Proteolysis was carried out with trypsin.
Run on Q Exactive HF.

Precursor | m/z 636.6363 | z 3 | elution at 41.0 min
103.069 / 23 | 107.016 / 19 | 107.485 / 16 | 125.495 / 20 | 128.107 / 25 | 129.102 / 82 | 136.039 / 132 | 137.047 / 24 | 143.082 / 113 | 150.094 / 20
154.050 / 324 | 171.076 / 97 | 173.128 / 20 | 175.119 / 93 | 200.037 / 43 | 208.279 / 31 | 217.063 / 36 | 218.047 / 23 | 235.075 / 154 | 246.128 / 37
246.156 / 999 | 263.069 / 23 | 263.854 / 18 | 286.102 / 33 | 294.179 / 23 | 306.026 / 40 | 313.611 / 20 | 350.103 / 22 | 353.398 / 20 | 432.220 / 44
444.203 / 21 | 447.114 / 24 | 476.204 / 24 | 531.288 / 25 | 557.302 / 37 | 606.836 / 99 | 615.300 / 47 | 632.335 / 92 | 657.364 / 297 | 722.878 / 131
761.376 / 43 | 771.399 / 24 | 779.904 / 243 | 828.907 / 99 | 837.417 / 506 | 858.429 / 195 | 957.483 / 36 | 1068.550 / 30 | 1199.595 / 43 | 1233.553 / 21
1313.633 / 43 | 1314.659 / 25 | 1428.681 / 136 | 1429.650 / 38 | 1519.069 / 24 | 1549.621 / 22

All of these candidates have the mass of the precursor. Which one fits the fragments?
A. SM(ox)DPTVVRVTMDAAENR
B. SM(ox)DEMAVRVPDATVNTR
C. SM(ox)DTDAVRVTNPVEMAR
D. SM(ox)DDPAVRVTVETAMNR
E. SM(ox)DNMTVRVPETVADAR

Select E (SM(ox)DNMTVRVPETVADAR).

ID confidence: 0.99
Marked peaks: 171.076 = b2-64, 175.119 = y1, 217.063 = b2-18, 235.075 = b2, 246.156 = y2, 263.069 = int. M(ox)D, 286.102 = b3-64, 350.103 = b3, 432.220 = y4, 447.114 = b4-17, 476.204 = b8^2+, 531.288 = y5, 557.302 = y10^2+, 606.836 = y11^2+, 615.300 = prec-64^3+, 632.335 = y6, 657.364 = y12^2+, 722.878 = y13^2+, 761.376 = y7, 779.904 = y14^2+, 828.907 = y15-17^2+, 837.417 = y15^2+, 858.429 = y8